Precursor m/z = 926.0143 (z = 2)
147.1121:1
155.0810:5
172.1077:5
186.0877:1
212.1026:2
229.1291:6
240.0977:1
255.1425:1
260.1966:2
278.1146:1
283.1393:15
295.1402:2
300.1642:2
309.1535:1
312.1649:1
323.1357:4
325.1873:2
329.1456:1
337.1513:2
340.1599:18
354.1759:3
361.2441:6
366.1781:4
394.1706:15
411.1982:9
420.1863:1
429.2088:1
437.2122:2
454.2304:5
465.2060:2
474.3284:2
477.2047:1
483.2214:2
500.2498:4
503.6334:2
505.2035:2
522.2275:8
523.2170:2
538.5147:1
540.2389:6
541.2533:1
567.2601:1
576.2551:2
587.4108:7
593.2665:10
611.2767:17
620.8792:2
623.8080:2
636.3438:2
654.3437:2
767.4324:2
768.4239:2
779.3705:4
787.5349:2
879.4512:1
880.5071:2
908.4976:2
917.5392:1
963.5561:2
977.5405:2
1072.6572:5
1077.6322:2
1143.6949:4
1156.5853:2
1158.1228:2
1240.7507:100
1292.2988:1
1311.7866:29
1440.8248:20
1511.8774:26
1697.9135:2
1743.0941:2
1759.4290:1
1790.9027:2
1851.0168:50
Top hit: GPGQAEAPAGVESILLTIK [99%]
Modified residues: none
Precursor mass error: -0.5 ppm
Explained intensity: 83%
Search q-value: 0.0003
Organism: Homo sapiens
Observed mass: 1850.014 Da
Order taken from the database: G1-P2, G10-E12, S13-I14
Peak labels:
1240.7507	y12
1851.0168	p
1311.7866	y13
1511.8774	y15
1440.8248	y14
340.1599	b4
611.2767	b7
394.1706	b5-NH3
283.1393	int PGQ
593.2665	b7-H2O
411.1982	b5
522.2275	b6-H2O
587.4108	y5
540.2389	b6
361.2441	y3
1072.6572	y10
155.0810	b2
454.2304	int PAGVE
323.1357	b4-NH3
1143.6949	y11
779.3705	b9
354.1759	int PGQA
212.1026	b3
523.2170	b6-NH3
474.3284	y4
787.5349	y7
260.1966	y2
483.2214	int PGQAE
325.1873	int PAGV
620.8792	y12 2+
186.0877	int GQ
329.1456	int QAE
312.1649	a4
147.1121	y1

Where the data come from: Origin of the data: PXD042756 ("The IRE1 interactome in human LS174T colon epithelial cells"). Derived from Homo sapiens. Sample conditions: strain: LS174T; material: colon epithelial cell line. The proteins had been digested by trypsin. The mass spectrometer used for acquisition was Q Exactive. The peak lists were processed by MaxQuant, which moves fragments of known charge to their 1+ m/z.